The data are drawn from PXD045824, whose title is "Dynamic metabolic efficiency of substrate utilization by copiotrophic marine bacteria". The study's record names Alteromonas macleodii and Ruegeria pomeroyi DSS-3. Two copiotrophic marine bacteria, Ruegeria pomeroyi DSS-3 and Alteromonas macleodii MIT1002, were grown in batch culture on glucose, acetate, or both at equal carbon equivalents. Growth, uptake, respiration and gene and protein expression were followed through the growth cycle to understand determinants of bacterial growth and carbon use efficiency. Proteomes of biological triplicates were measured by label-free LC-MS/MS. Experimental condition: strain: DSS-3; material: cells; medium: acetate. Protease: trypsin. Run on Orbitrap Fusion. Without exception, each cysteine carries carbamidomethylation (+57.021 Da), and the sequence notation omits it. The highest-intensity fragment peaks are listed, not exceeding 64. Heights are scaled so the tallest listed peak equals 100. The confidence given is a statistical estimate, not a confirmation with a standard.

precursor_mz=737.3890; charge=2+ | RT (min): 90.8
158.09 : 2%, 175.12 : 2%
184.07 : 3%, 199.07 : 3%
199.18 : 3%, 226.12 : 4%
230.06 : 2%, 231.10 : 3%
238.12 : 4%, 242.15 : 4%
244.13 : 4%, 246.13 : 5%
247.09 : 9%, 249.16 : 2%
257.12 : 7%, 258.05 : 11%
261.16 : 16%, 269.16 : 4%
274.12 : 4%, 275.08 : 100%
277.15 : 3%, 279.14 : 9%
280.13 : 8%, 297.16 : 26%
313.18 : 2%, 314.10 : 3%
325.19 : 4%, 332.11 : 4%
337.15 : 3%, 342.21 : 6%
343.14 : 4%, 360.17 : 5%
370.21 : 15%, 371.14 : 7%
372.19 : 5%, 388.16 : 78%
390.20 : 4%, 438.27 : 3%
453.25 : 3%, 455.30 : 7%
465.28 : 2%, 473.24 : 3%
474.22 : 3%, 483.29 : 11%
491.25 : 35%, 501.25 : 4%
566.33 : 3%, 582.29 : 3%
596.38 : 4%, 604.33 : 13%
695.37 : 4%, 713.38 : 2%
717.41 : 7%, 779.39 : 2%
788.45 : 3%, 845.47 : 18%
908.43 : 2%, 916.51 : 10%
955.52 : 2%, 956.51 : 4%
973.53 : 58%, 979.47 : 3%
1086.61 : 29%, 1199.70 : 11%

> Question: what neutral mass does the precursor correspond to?
Applying (m/z − 1.00728) × 2 yields 1472.763 Da.

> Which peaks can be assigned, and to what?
{"y2 +NK": 261.16, "y3 +E": 390.20, "y4 +T": 491.25, "y5 +I": 604.33, "y6 +L": 717.41, "y7 +A": 788.45, "y8 +G": 845.47, "y9 +A": 916.51, "y10 +G": 973.53, "y11 +I": 1086.61, "y12 +L": 1199.70, "b2 +NC": 275.08, "b3 +L": 388.16, "b4 +I": 501.25, "y2-NH3": 244.13, "y3-H2O": 372.19, "y4-NH3": 474.22, "y10-H2O": 955.52, "y10-NH3": 956.51, "b2-NH3": 258.05, "b3-NH3": 371.14, "a2": 247.09, "a3": 360.17, "internal-TE": 231.10, "internal-IGA": 242.15, "internal-CL-CO": 246.13, "internal-GAGA": 257.12, "internal-CL": 274.12, "internal-AGAL": 313.18}

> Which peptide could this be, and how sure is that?
NCLIGAGALITENK - 99%

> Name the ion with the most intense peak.
That peak, m/z 275.08, is b2: the first 2 residues (NC), charge 1+.

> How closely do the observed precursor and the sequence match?
The m/z should be 737.3901 in theory, so the error is -1.5 ppm.

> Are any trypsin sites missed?
Missed cleavages: none.

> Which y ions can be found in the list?
y2, y3, y4, y5, y6, y7, y8, y9, y10, y11 and y12.